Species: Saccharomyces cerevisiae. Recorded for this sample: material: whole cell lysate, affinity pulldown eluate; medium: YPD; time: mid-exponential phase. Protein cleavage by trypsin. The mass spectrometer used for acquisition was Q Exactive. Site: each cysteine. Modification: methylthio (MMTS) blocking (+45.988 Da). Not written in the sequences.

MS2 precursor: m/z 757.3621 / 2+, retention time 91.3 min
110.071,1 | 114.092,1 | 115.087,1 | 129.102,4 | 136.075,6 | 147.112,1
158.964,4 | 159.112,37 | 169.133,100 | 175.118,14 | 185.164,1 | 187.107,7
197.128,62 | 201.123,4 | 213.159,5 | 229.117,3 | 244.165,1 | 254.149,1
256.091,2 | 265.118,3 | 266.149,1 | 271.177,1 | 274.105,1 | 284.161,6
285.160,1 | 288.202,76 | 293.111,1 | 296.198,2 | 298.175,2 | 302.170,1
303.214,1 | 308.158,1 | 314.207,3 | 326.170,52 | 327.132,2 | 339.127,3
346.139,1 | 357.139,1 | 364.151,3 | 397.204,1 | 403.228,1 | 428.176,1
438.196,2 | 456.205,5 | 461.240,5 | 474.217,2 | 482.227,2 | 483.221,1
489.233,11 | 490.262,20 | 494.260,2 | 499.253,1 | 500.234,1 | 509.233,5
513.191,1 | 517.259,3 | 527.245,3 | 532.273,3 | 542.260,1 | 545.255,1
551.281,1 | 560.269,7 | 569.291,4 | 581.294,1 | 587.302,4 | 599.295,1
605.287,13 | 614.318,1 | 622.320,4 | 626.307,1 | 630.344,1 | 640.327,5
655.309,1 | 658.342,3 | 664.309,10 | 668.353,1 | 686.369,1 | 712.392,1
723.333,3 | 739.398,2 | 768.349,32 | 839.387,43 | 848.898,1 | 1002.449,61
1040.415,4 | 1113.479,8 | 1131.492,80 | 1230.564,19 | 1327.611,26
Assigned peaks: y1 +R (175.118), y2 +I (288.202), y3 +D (403.228), y4 +S (490.262), y5 +D (605.287), y6 +Y (768.349), y7 +A (839.387), y8 +Y (1002.449), y9 +E (1131.492), y10 +V (1230.564), y11 +P (1327.611), y11(2+) (664.309), b2 +SV (187.107), b3 +P (284.161), y2-17 (271.177), y9-18 (1113.479), y11-18(2+) (655.309), b3-18 (266.149), b5-18 (494.260), a2 (159.112), int. VP-28 (169.133), int. VP (197.128), int. VE-28 (201.123), int. VE (229.117), int. EY-28 (265.118), int. EY (293.111), int. VPV (296.198), int. PVE-18 (308.158), int. PVE (326.170), int. EYA-18 (346.139), int. EYA (364.151), int. PVEY (489.233), int. PVEYA (560.269), int. PVEYAY (723.333), imm(Y) (136.075)
Call: SVPVEYAYDSDIR (confident, 99%)
Mods: none
Molecular formula: C67H100N16O24
Precursor error: +0.0 ppm
Bond coverage: 11 of 12
Species: Saccharomyces cerevisiae
Measured neutral mass: 1512.710 Da